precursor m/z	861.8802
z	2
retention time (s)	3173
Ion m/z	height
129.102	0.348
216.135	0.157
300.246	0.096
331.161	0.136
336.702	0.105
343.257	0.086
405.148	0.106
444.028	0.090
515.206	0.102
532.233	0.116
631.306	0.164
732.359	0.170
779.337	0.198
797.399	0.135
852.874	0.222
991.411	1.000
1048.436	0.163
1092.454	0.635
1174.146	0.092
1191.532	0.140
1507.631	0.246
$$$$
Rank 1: SKDSNVTPDDDVSGMR
Chance of being right: 90%
Modified residues: none | Calculated mass: 1721.7526 Da | Matched intensity: 73%
Assigned peaks: y9 at 991.411, y10 at 1092.454, y14 at 1507.631, prec-H2O++ at 852.874, y7 at 779.337, b7 at 732.359, b6 at 631.306, b2 at 216.135, y11 at 1191.532, b3 at 331.161, b5 at 532.233, b5-NH3 at 515.206

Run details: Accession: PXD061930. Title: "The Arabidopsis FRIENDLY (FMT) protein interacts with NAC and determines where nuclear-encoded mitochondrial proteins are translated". The sample under study is from Arabidopsis thaliana. The sample: material: seedlings; time: 8 days growth, 6 h biotin labelling; medium: liquid medium; extract: streptavidin-purified biotinylated proteins, on-bead trypsin digest. Digested with trypsin. Spectra were acquired on Q Exactive Plus.